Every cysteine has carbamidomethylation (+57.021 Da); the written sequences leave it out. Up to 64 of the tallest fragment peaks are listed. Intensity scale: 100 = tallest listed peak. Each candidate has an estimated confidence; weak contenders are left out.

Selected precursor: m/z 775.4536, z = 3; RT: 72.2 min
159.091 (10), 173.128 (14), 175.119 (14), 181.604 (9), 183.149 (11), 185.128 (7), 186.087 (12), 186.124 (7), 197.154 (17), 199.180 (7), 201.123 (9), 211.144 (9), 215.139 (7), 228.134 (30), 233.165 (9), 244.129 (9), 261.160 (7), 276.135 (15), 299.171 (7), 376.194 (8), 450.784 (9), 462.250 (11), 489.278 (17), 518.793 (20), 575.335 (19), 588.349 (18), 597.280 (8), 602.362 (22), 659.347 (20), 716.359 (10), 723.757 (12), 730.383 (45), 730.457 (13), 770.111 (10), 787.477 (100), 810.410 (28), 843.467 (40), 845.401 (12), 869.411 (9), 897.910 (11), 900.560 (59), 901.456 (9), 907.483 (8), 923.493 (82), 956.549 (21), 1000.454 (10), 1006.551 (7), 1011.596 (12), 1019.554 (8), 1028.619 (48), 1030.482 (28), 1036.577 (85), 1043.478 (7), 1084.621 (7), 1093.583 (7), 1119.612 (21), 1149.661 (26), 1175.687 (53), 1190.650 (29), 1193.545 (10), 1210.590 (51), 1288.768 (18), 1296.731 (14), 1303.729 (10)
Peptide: GVNGPKADAIIIFQLGKILNSR (confident, 99%)
Calculated monoisotopic mass: 2323.3376 Da | Precursor error: +0.6 ppm | Bond coverage: 13 of 21 | Taxon: Drosophila melanogaster | Precursor neutral mass: 2323.339 Da | Residues the ladder does not order: G1-V2, N3-A9, N20-S21
Peak labels: y7 787.477, b11 1036.577, b10 923.493, y8 900.560, y10 1175.687, y9 1028.619, int(LN) 228.134, b9 810.410, b12 1149.661, y5 602.362, b11²⁺ 518.793, b12²⁺ 575.335, y10²⁺ 588.349, y11 1288.768, y4 489.278, int(FQ) 276.135, y1 175.119, b13 1296.731, y6 730.457, y9-NH3 1011.596, b10²⁺ 462.250, int(IF-CO) 233.165, y8²⁺ 450.784, b11-NH3 1019.554, y3 376.194, int(GK) 186.124, y20²⁺ 1084.621, int(IF) 261.160, int(AI) 185.128, int(QLG) 299.171
Probable second peptide in the scan: VPAFETAEGQYLSESNAIAYLLANEQLR, 4+, precursor 775.14. Ions: y5 659.347, b7 716.359, y6 730.383, y7 843.467, b8 845.401, y8 956.549, b10 1030.482, y9 1119.612, y10 1190.650, b11 1193.545, y11 1303.729

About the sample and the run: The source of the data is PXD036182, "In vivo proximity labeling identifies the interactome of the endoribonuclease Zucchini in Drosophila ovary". Sample from Drosophila melanogaster. TurboID proximity labeling in Drosophila ovaries was used to map the proximal proteome of the piRNA biogenesis endoribonuclease Zucchini (Zuc). Biotinylated peptides from ovaries expressing Zuc-TurboID were compared with a control TurboID construct, here a nuclear export signal (NES) TurboID. Conditions of this sample: material: ovary; genotype: transgenic Zucchini-TurboID; treatment: bait: Zucchini-TurboID; extract: streptavidin-enriched biotinylated peptides. Digest: trypsin. Measured on Orbitrap Eclipse (HCD).